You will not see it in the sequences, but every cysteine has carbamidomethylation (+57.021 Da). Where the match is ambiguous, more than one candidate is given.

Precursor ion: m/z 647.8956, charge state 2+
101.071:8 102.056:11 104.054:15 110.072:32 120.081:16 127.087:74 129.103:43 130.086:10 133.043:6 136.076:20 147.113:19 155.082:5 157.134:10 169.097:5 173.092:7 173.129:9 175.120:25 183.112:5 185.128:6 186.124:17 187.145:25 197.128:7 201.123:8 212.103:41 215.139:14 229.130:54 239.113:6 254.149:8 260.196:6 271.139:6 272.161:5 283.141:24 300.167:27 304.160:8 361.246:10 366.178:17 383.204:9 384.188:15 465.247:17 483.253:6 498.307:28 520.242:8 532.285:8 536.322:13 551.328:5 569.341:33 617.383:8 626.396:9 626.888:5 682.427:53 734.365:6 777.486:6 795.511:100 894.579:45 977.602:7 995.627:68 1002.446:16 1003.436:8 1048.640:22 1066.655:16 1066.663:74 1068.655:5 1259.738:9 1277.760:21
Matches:
1. GK(+43.01)ATVILAHTIK (very likely, 90%)
Mods: carbamylation on K2
Formula: C58H103N17O16
Monoisotopic mass: 1293.7769 Da
Precursor error: -0.2 ppm
Intensity explained: 66%
Species: Enterobacter cloacae
Residues whose order the peaks leave open: G1-K2
Assignments:
ion	m/z
H immonium	110.072
y1-18	129.103
y1-17	130.086
y1	147.113
internal AT-18	155.082
internal LA-28	157.134
internal AT	173.092
internal TV-28	173.129
internal TV-18	183.112
internal LA	185.128
internal TI-28	187.145
internal TI-18	197.128
internal TV	201.123
b2-17	212.103
internal TI	215.139
b2	229.130
internal HT	239.113
internal ATV-18	254.149
y2	260.196
internal ATV	272.161
b3-17	283.141
b3	300.167
y3	361.246
b4-18	383.204
b4-17	384.188
b5-17	483.253
y4	498.307
y5-18	551.328
y5	569.341
y6	682.427
y7	795.511
y8	894.579
y9	995.627
y10	1066.663

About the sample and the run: The sample was sourced from Enterobacter cloacae. Sample conditions: strain: ATCC 23355; material: cell lysate; extract: streptavidin enrichment of click-labelled proteins. Cleaved with trypsin. Acquisition instrument: Q Exactive Plus. The peak lists were processed by MaxQuant, which moves fragments of known charge to their 1+ m/z.